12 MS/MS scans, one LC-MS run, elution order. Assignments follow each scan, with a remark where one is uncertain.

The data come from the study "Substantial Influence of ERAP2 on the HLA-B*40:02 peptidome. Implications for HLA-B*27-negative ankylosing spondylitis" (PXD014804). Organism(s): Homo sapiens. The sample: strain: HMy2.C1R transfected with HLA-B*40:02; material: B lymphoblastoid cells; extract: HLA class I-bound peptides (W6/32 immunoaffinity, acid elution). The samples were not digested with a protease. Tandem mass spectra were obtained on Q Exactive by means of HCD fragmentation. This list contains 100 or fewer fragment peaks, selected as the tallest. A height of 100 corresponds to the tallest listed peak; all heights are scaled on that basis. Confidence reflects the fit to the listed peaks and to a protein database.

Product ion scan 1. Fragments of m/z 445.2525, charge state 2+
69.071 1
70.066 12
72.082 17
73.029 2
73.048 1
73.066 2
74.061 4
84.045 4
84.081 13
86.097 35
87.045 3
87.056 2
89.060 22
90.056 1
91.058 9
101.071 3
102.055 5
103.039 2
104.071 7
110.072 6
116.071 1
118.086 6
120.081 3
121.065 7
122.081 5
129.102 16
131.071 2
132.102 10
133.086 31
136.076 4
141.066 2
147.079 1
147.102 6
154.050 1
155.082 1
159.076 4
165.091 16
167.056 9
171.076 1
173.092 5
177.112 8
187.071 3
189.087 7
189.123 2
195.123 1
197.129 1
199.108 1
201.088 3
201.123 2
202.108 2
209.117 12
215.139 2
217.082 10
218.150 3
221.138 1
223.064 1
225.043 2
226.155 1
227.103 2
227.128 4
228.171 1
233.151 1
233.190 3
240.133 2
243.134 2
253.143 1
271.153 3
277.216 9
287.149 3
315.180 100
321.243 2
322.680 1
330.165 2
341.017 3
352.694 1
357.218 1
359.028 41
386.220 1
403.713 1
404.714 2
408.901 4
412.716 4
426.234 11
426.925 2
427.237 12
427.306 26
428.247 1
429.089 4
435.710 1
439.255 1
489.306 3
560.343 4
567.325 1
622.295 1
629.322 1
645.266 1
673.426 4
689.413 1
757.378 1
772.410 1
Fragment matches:
90.06  y1 +A
218.15  y2 +K
489.31  y5 +TAV
560.34  y6 +A
673.43  y7 +L
217.08  b2 +SE
330.17  b3 +L
201.12  y2-NH3
189.09  a2
72.08  imm. V
74.06  imm. T
84.05  imm. E-H2O
84.08  imm. K-NH3
86.10  imm. L/I
102.06  imm. E
Sequence: SELATAVKA
Match confidence: 0.60
Other candidates: SELAQTKL (confidence 0.30)
More than one peptide fits the precursor and some of the fragments.

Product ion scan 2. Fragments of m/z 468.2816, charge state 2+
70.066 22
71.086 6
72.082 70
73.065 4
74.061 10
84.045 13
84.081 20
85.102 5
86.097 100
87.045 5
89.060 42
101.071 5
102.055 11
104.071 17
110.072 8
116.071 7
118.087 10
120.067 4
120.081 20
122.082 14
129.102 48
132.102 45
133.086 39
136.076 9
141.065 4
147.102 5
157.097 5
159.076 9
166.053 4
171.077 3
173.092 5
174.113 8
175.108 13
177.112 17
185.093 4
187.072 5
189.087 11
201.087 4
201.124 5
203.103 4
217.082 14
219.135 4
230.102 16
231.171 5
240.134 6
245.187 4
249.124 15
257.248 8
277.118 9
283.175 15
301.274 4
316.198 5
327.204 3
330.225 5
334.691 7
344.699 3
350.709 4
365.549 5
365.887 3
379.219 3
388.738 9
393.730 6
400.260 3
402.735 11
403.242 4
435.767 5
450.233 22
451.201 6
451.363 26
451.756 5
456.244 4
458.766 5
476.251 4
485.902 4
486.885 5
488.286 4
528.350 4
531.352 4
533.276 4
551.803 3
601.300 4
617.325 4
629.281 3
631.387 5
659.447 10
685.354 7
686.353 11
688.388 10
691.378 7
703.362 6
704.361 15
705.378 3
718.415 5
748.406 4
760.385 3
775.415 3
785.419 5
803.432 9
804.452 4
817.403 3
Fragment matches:
132.10  y1 +L
245.19  y2 +I
531.35  y5 +ASK
659.45  y6 +K
330.23  y6^2
277.12  b2 +FE
476.25  b4 +KA
691.38  b6 +SK
402.74  b7^2 +I
393.73  b7-H2O^2
249.12  a2
84.05  imm. E-H2O
84.08  imm. K-NH3
86.10  imm. L/I
102.06  imm. E
120.08  imm. F
Sequence: FEKASKIL
Match confidence: 0.85
PTMs: none
Formula: C44H74N10O12
Organism: Homo sapiens

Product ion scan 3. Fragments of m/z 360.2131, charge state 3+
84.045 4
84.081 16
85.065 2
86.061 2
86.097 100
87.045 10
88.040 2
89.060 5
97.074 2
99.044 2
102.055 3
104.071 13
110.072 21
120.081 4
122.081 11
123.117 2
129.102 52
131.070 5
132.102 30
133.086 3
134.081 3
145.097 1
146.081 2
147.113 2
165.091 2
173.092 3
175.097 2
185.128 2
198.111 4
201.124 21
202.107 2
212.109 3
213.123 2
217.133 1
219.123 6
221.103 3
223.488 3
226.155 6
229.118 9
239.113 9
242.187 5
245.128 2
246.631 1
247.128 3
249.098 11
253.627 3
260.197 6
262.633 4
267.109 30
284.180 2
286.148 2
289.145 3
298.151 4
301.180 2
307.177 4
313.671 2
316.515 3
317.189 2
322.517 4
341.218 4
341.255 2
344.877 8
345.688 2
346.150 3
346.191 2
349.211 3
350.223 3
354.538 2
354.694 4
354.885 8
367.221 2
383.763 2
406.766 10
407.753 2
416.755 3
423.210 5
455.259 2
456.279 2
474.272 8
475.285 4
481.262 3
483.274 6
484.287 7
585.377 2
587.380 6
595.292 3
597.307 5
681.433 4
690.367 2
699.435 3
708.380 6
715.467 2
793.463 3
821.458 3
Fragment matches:
132.10  y1 +L
247.13  y2 +D
587.38  y5 +LKV
715.47  y6 +K
406.77  y7^2 +P
267.11  b2 +HE
246.63  b4^2 +PK
367.22  b6^2 +LK
416.76  b7^2 +V
474.27  b8^2 +D
229.12  y2-H2O
456.28  y4-H2O
249.10  b2-H2O
346.15  b3-H2O
407.75  b7-H2O^2
239.11  a2
354.54  precursor-NH3^3
226.16  int(PK)
242.19  int(KL)
341.26  int(LKV)
681.43  int(PKLKVD)
84.05  imm. E-H2O
84.08  imm. K-NH3
86.10  imm. L/I
88.04  imm. D
102.06  imm. E
110.07  imm. H
Sequence: HEPKLKVDL
Match confidence: 0.99
PTMs: none
Formula: C49H83N13O14
Organism: Homo sapiens
Likely interfering peptide: REHTALLKI [z=3] - y2 260.20, b2 286.15, b3 423.21, b5 595.29, b6 708.38, b7 821.46

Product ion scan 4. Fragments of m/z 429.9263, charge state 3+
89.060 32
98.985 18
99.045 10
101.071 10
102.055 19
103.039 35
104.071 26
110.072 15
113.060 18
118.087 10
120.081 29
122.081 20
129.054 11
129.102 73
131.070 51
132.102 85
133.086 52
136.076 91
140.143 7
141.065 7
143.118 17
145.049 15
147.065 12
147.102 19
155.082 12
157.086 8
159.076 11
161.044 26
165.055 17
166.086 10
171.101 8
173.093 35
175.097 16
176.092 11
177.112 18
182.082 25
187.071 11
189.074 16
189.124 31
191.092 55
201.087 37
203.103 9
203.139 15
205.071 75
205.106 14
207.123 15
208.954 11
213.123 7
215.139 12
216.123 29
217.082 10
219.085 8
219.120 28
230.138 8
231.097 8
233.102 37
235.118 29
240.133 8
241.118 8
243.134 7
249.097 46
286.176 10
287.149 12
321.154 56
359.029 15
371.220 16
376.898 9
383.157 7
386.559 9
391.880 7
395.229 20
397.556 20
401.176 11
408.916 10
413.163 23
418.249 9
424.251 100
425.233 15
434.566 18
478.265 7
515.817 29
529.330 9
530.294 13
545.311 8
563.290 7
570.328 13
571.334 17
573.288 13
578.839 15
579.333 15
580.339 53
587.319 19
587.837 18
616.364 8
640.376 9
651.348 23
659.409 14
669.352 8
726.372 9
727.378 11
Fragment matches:
132.10  y1 +L
203.14  y2 +A
515.82  y9^2
580.34  y10^2 +E
578.84  b10^2
571.33  y10-H2O^2
240.13  b2-H2O
241.12  b2-NH3
478.27  b8-NH3^2
570.33  b10-NH3^2
424.25  precursor-NH3^3
102.06  imm. E
Sequence: KETESLRKIAL
Match confidence: 0.90
PTMs: none
Formula: C56H102N16O18
Organism: Homo sapiens

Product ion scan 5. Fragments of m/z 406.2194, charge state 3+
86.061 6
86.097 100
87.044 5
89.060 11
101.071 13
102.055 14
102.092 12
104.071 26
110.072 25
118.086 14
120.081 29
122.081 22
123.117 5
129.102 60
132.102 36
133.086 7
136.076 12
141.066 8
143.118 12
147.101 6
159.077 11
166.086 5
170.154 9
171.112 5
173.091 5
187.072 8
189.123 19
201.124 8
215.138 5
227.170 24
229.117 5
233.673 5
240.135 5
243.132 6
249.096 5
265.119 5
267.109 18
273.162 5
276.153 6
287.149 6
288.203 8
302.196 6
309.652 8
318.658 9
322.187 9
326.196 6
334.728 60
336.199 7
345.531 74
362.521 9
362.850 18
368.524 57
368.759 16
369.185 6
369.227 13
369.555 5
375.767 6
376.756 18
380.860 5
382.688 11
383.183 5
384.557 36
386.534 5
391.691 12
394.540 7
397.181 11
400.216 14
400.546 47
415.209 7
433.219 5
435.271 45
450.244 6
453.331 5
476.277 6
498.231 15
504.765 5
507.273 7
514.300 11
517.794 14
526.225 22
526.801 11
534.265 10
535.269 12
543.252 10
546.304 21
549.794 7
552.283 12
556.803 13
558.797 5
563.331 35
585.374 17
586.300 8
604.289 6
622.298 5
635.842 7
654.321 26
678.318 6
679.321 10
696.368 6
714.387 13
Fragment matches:
132.10  y1 +L
288.20  y2 +R
435.27  y3 +F
563.33  y4 +Q
326.20  y7^3 +REK
397.18  b3 +(-17.03)-QER
526.23  b4 +E
654.32  b5 +K
391.69  b6^2 +Q
546.30  y4-NH3
318.66  b5-H2O^2
382.69  b6-H2O^2
383.18  b6-NH3^2
369.19  a3
498.23  a4
400.22  precursor-H2O^3
400.55  precursor-NH3^3
86.10  imm. L/I
101.07  imm. Q
102.06  imm. E
120.08  imm. F
Sequence: (-17.03)-QEREKQFRL
Match confidence: 0.99
PTMs: cyclisation to pyroglutamate on the N-terminus
Formula: C53H85N17O16
Organism: Homo sapiens

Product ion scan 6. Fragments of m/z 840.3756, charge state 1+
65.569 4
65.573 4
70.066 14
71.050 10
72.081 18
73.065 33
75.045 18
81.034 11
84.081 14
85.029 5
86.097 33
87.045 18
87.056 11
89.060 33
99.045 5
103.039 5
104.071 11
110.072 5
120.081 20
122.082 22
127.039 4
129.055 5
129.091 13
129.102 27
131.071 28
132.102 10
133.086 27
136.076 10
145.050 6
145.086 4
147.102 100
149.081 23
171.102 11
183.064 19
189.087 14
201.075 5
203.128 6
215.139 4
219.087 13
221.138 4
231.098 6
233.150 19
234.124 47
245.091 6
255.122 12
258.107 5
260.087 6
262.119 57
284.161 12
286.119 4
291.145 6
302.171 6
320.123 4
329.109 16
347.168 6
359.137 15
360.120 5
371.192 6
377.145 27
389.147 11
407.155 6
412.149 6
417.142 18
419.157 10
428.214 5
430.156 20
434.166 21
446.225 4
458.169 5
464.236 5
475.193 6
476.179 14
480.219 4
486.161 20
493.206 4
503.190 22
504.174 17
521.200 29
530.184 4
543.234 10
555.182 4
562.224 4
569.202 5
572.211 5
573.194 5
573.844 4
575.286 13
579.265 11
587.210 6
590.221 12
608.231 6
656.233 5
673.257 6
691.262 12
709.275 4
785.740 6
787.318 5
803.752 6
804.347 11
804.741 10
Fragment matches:
132.10  y1 +L
233.15  y2 +T
464.24  y5 +GSS
579.27  y6 +D
262.12  b2 +NF
377.15  b3 +D
434.17  b4 +G
521.20  b5 +S
608.23  b6 +S
709.28  b7 +T
215.14  y2-H2O
302.17  y3-H2O
446.23  y5-H2O
417.14  b4-NH3
503.19  b5-H2O
504.17  b5-NH3
590.22  b6-H2O
87.06  a1
234.12  a2
493.21  a5
260.09  int(DGS)
320.12  int(FDG)
407.16  int(FDGS)
86.10  imm. L/I
120.08  imm. F
Sequence: NFDGSSTL
Match confidence: 0.99
PTMs: none
Formula: C35H53N9O15
Organism: Homo sapiens

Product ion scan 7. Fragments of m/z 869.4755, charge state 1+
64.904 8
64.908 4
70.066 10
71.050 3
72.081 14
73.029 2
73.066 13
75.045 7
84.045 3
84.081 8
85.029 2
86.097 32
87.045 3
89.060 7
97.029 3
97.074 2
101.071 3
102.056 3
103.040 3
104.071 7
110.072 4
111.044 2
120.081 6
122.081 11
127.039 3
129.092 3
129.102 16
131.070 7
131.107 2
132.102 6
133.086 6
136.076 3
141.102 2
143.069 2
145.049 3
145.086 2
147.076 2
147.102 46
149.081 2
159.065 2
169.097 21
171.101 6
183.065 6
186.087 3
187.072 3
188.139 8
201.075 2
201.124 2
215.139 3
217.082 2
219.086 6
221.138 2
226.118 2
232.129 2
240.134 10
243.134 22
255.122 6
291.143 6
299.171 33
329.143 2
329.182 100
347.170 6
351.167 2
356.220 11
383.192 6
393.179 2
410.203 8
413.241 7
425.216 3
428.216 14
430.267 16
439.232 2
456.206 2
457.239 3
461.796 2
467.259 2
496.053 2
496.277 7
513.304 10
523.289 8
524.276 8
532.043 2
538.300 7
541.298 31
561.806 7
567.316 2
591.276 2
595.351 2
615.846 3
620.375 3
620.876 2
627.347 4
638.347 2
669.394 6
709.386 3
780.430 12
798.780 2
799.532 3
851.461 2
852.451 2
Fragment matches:
232.13  y3 +AAA
329.18  y4 +P
457.24  y5 +Q
627.35  y7 +LG
243.13  b2 +LE
356.22  b3 +L
413.24  b4 +G
541.30  b5 +Q
638.35  b6 +P
709.39  b7 +A
780.43  b8 +A
523.29  b5-H2O
524.28  b5-NH3
215.14  a2
513.30  a5
851.46  precursor-H2O
852.45  precursor-NH3
240.13  int(PAA)
299.17  int(LGQ)
428.22  int(ELGQ)
70.07  imm. P
84.05  imm. E-H2O
86.10  imm. L/I
101.07  imm. Q
102.06  imm. E
Sequence: LELGQPAAA
Match confidence: 0.99
PTMs: none
Formula: C38H64N10O13
Organism: Homo sapiens

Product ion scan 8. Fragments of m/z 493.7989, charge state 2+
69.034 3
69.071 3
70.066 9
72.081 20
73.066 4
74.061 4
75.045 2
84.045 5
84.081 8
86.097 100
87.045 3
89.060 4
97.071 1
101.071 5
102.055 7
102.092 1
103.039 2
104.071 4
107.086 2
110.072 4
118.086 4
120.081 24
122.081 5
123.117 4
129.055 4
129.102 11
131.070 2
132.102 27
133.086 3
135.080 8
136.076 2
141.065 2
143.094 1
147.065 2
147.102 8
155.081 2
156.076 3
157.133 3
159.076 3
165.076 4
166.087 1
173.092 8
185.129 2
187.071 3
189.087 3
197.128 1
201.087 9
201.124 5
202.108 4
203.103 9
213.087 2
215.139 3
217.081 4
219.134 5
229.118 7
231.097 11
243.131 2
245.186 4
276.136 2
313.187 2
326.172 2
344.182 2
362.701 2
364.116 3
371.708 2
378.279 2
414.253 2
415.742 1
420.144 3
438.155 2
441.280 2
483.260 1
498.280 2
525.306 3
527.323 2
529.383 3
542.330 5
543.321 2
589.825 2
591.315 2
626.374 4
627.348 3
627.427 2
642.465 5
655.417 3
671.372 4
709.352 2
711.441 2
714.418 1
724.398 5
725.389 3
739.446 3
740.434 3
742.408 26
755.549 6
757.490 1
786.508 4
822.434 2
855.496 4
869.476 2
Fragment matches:
132.10  y1 +L
245.19  y2 +I
786.51  y7
201.09  b2 +AE
671.37  b6
742.41  b7 +A
371.71  b7^2
855.50  b8 +I
525.31  b5-H2O
724.40  b7-H2O
725.39  b7-NH3
362.70  b7-H2O^2
173.09  a2
714.42  a7
313.19  int(LQA)
441.28  int(KLQA)
74.06  imm. T
84.05  imm. E-H2O
84.08  imm. K-NH3
86.10  imm. L/I
101.07  imm. Q
102.06  imm. E
Sequence: AETKLQAIL
Match confidence: 0.95
PTMs: none
Formula: C44H79N11O14
Organism: Homo sapiens

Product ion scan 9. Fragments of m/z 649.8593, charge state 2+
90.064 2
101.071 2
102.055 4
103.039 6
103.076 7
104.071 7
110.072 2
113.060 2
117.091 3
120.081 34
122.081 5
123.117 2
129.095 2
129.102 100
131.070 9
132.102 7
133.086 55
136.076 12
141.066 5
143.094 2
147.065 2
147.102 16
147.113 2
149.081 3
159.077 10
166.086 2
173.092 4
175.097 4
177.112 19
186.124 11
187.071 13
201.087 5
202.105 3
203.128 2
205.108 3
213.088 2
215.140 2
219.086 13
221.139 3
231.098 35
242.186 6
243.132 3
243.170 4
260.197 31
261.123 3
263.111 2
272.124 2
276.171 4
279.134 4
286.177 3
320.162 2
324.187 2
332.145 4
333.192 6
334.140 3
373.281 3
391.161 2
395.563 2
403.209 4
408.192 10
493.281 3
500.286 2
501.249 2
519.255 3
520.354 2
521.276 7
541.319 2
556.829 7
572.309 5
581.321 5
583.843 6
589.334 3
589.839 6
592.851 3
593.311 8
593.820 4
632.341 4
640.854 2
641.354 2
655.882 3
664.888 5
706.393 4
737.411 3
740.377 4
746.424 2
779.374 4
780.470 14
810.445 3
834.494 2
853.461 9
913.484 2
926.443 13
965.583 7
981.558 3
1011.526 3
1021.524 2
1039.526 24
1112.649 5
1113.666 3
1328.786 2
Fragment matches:
132.10  y1 +L
260.20  y2 +K
373.28  y3 +I
520.35  y4 +F
780.47  y6 +PY
965.58  y8 +GK
1112.65  y9 +F
556.83  y9^2
187.07  b2 +GE
334.14  b3 +F
391.16  b4 +G
519.26  b5 +K
779.37  b7 +PY
926.44  b8 +F
1039.53  b9 +I
242.19  y2-H2O
243.17  y2-NH3
501.25  b5-H2O
1021.52  b9-H2O
159.08  a2
1011.53  a9
640.85  precursor-H2O^2
641.35  precursor-NH3^2
333.19  int(FGK)
408.19  int(PYF)
521.28  int(PYFI)
102.06  imm. E
120.08  imm. F
136.08  imm. Y
Sequence: GEFGKPYFIKL
Match confidence: 0.99
PTMs: none
Formula: C65H95N13O15
Organism: Homo sapiens

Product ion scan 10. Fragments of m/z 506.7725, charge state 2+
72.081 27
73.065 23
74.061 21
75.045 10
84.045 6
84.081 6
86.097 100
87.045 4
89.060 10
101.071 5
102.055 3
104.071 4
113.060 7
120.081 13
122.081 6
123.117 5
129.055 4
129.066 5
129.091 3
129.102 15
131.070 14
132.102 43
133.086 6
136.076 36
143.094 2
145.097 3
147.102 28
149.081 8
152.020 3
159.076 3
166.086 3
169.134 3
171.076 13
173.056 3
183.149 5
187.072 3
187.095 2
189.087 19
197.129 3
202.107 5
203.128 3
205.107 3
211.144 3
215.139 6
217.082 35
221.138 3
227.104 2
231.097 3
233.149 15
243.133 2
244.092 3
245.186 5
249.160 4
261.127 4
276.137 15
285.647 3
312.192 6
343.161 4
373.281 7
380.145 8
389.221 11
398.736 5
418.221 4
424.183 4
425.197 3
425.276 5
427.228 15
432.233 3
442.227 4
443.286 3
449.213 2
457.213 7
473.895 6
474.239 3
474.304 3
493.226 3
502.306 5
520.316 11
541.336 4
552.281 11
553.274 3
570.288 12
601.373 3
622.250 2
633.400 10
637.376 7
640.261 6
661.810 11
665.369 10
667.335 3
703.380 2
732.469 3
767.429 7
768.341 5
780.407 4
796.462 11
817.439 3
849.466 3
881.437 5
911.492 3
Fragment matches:
132.10  y1 +L
245.19  y2 +I
373.28  y3 +K
520.32  y4 +M(+15.99)
633.40  y5 +L
796.46  y6 +Y
398.74  y6^2
911.49  y7 +D
217.08  b2 +TD
380.15  b3 +Y
493.23  b4 +L
640.26  b5 +M(+15.99)
881.44  b7 +KI
502.31  y4-H2O
732.47  y6-CH4SO
622.25  b5-H2O
817.44  b7-CH4SO
74.06  a1
189.09  a2
389.22  int(LM(+15.99)K)
552.28  int(YLM(+15.99)K)
84.08  imm. K-NH3
86.10  imm. L/I
136.08  imm. Y
Sequence: TDYLM(+15.99)KIL
Match confidence: 0.99
PTMs: oxidation on M5
Formula: C46H77N9O14S

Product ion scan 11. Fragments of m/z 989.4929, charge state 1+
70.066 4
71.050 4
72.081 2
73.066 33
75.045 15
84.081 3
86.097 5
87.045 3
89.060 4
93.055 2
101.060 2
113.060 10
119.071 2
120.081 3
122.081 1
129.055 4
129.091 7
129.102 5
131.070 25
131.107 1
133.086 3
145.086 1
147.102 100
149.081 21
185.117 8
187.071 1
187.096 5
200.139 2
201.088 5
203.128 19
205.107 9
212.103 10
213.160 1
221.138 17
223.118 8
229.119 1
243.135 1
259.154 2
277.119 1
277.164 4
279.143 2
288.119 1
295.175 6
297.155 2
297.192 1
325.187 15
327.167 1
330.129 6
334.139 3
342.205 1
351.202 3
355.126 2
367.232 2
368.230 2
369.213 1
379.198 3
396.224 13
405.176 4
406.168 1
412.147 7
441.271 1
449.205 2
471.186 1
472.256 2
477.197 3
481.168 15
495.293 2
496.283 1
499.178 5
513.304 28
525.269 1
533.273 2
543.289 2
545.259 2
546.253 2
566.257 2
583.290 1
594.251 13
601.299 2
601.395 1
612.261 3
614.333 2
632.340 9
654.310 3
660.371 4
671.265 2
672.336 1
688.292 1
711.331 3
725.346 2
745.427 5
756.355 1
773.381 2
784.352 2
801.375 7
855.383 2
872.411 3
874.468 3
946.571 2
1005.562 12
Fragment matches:
513.30  y5
660.37  y6 +F
201.09  b2 +AE
330.13  b3 +E
477.20  b4 +F
688.29  b6 +PN
801.38  b7 +L
872.41  b8 +A
671.27  b6-NH3
784.35  b7-NH3
855.38  b8-NH3
449.21  a4
773.38  a7
70.07  imm. P
72.08  imm. V
86.10  imm. L/I
120.08  imm. F
Sequence: AEEFPNLAV
Match confidence: 0.90
PTMs: none
Formula: C45H68N10O15
Organism: Homo sapiens

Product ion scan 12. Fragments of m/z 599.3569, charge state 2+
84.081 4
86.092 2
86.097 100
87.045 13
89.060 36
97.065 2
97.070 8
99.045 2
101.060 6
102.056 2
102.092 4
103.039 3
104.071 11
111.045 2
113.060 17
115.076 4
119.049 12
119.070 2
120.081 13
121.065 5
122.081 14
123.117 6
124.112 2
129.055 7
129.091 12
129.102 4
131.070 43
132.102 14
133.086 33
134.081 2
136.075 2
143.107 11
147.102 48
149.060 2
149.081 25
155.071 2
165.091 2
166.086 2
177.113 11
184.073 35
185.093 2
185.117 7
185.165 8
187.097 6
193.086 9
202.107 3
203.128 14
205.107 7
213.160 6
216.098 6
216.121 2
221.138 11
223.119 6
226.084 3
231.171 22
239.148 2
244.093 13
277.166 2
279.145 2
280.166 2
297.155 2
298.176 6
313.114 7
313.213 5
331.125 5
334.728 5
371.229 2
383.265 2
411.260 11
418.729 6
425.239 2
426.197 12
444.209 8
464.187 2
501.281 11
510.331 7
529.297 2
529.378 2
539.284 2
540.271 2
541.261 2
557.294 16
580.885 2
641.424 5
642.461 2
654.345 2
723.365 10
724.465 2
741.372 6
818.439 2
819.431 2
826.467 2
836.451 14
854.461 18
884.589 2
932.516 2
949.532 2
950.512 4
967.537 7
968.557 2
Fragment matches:
132.10  y1 +L
231.17  y2 +V
641.42  y6
244.09  b2 +NE
331.13  b3 +S
444.21  b4 +L
557.29  b5 +L
654.35  b6 +P
741.37  b7 +S
854.46  b8 +I
213.16  y2-H2O
226.08  b2-H2O
313.11  b3-H2O
426.20  b4-H2O
539.28  b5-H2O
540.27  b5-NH3
723.37  b7-H2O
836.45  b8-H2O
949.53  b9-H2O
950.51  b9-NH3
216.10  a2
529.30  a5
826.47  a8
280.17  int(LPS-H2O)
298.18  int(LPS)
411.26  int(SLLP)
510.33  int(PSILV)
86.10  imm. L/I
102.06  imm. E
Sequence: NESLLPSILVL
Match confidence: 0.99
PTMs: none
Formula: C55H96N12O17
Organism: Homo sapiens